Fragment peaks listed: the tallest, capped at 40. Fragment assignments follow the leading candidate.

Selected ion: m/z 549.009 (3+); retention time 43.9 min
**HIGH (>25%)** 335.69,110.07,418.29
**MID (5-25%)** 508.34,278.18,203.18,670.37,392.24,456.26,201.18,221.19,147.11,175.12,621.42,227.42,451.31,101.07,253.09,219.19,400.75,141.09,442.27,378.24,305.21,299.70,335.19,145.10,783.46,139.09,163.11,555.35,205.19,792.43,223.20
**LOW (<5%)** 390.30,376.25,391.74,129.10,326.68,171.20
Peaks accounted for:
ion	m/z
imm. Q	101.07
imm. H	110.07
b2++	278.18
intact tag	305.21
b3-H2O++	326.68
b3++	335.69
a1	390.30
b4++	392.24
b1	418.29
y1	451.31
b5++	456.26
y2	508.34
b2	555.35
y3	621.42
b3	670.37
b4	783.46
Candidate peptides:
1. [iTRAQ8plex]-LHDLQLLGK[iTRAQ8plex] [99%]
Mods: an iTRAQ 8-plex tag on the N-terminus and an iTRAQ 8-plex tag on K9
Theoretical neutral mass: 1644.0184 Da
Intensity explained: 62%
Backbone bonds with an ion: 8 of 8
Order not fixed by the main ion series: none

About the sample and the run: The material is from Capra hircus. Recorded for this sample: strain: Anhui white goat; material: ovary; itraq mix: prepubertal and pubertal ovaries. Enzyme used for proteolysis: trypsin. For these measurements the instrument was Q Exactive HF.